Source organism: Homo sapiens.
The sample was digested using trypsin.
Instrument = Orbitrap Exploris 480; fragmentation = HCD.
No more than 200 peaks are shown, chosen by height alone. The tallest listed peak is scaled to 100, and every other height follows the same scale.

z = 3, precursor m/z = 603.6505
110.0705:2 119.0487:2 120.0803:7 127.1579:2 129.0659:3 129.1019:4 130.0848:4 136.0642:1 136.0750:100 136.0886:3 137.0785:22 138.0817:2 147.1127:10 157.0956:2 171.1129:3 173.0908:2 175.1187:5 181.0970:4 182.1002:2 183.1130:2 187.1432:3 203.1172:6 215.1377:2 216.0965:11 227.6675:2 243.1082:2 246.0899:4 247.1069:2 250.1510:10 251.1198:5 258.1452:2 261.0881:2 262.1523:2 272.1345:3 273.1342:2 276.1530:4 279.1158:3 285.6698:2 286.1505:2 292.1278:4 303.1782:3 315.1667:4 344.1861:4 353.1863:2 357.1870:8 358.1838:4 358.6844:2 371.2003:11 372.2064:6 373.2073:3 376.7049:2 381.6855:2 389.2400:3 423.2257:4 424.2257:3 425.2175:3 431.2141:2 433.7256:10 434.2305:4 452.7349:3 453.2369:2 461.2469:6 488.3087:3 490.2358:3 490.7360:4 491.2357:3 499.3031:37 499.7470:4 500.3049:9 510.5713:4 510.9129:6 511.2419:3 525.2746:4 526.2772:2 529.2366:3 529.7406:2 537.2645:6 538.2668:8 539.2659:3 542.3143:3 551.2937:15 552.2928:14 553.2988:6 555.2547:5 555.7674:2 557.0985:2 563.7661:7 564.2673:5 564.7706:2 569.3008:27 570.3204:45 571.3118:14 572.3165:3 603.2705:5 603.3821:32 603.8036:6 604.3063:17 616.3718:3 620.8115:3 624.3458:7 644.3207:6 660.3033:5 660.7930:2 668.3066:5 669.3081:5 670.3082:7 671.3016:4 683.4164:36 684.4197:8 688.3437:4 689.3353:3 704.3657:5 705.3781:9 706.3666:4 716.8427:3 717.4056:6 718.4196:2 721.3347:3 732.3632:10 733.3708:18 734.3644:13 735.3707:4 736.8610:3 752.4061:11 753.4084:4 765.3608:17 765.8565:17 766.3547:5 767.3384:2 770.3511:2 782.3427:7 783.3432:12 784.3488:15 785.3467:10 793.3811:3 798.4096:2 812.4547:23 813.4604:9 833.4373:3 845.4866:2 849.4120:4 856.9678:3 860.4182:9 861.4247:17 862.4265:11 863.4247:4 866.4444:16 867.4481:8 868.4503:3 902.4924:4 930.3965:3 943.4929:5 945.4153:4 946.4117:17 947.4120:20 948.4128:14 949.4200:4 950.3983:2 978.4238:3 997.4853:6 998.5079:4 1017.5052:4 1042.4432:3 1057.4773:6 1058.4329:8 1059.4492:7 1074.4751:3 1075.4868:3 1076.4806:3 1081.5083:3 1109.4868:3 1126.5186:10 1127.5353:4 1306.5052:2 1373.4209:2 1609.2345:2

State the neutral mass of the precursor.
Using (m/z − 1.00728) × 3, the mass is 1807.930 Da.

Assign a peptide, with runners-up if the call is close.
  AERPGLQNMELAPVQR	0.99

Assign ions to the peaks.
175.1187 -> y1, 303.1782 -> y2, 499.3031 -> y4, 250.1510 -> y4^2, 285.6698 -> y5^2, 683.4164 -> y6, 812.4547 -> y7, 943.4929 -> y8, 357.1870 -> b3, 624.3458 -> b6, 752.4061 -> b7, 376.7049 -> b7^2, 866.4444 -> b8, 433.7256 -> b8^2, 997.4853 -> b9, 1126.5186 -> b10, 563.7661 -> b10^2, 704.3657 -> b13^2, 286.1505 -> y2-NH3, 849.4120 -> b8-NH3, 425.2175 -> b8-NH3^2, 490.2358 -> b9-H2O^2, 490.7360 -> b9-NH3^2, 1109.4868 -> b10-NH3, 555.2547 -> b10-NH3^2, 173.0908 -> a2, 434.2305 -> b8^2+i, 491.2357 -> b9-NH3^2+i, 500.3049 -> y4+i, 564.2673 -> b10^2+i, 564.7706 -> b10^2+2i, 684.4197 -> y6+i, 753.4084 -> b7+i, 813.4604 -> y7+i, 867.4481 -> b8+i, 868.4503 -> b8+2i
Likely also present: SQVFSTAADGQTQVEIK (3+), giving 147.1127 -> y1, 216.0965 -> b2, 315.1667 -> b3, 389.2400 -> y3, 488.3087 -> y4, 902.4924 -> y8